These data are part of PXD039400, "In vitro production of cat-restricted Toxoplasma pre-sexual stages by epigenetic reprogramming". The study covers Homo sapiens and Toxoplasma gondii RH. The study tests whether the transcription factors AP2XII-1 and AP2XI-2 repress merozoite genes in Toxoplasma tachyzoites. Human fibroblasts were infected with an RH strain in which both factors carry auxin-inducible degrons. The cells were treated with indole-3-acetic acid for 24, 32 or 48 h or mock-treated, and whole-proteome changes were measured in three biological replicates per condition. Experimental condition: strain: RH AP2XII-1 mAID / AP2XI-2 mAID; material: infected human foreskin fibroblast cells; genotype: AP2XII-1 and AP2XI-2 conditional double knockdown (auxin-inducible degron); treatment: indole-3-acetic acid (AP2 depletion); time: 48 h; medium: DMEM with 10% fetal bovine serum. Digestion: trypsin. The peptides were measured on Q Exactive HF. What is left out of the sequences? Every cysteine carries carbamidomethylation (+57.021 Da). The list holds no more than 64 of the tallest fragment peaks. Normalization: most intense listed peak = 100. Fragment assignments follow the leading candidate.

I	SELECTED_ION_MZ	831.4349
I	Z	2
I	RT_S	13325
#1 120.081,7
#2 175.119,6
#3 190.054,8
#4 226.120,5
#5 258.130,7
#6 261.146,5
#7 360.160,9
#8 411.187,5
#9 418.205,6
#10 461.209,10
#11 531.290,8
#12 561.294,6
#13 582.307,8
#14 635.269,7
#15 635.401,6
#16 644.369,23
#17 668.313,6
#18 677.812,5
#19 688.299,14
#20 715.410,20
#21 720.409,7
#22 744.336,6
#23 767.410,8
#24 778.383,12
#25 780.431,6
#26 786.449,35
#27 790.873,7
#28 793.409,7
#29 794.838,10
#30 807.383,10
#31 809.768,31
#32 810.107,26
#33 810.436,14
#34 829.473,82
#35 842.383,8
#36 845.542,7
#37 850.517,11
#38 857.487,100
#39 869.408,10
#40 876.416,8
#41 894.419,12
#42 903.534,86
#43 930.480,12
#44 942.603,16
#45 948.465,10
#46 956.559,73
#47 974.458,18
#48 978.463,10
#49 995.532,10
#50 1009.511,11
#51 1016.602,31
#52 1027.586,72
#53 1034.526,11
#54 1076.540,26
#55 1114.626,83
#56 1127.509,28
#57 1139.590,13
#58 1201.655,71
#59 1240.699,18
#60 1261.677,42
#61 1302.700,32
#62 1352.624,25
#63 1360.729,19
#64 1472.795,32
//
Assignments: [(175.12, "y1 +R"), (418.21, "y4 +EGG"), (531.29, "y5 +L"), (644.37, "y6 +L"), (715.41, "y7 +A"), (786.45, "y8 +A"), (857.49, "y9 +A"), (956.56, "y10 +V"), (1027.59, "y11 +A"), (1114.63, "y12 +S"), (1201.66, "y13 +S"), (1302.70, "y14 +T"), (1472.80, "y16 +LG"), (190.05, "b1 +(+42.01)-M(+15.99)"), (360.16, "b3 +LG"), (461.21, "b4 +T"), (635.27, "b6 +SS"), (876.42, "b9 +AVA"), (688.30, "b7-H2O")]
Potential peptides:
1. (+42.01)-M(+15.99)LGTSSAVAAALLEGGR (0.99)
PTMs: acetylation on the N-terminus and oxidation on M1
Theoretical neutral mass: 1660.8454 Da
Precursor error: +5.9 ppm
Share of listed intensity explained: 46%
Observed mass: 1660.855 Da